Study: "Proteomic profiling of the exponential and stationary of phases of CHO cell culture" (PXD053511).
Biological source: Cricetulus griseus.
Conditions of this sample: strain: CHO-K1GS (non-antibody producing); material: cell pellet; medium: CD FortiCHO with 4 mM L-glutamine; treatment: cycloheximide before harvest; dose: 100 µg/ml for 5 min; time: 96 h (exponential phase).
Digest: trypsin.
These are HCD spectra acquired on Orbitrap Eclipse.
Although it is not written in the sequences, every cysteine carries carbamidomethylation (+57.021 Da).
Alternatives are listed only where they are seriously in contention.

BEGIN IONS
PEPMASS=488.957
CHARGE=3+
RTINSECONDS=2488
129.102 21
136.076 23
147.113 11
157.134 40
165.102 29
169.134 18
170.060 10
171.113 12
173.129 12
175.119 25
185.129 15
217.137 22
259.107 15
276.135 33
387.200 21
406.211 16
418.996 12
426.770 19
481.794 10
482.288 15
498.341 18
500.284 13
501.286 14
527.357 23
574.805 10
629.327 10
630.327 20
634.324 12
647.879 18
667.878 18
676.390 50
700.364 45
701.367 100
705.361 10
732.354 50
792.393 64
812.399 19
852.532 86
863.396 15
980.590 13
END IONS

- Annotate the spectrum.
  175.12 -> y1, 498.34 -> y4, 852.53 -> y7, 426.77 -> y7++, 980.59 -> y8, 647.88 -> y11++, 676.39 -> y12++, 171.11 -> b2, 481.79 -> y8-H2O++, 482.29 -> y8-NH3++, 667.88 -> y12-NH3++

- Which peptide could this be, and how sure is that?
  LGNSLQPEKPLIR - confident
Probable second peptide in the scan: FQAEIPDR [z=2] - 276.14 -> b2, 387.20 -> y3, 500.28 -> y4, 629.33 -> y5, 700.36 -> y6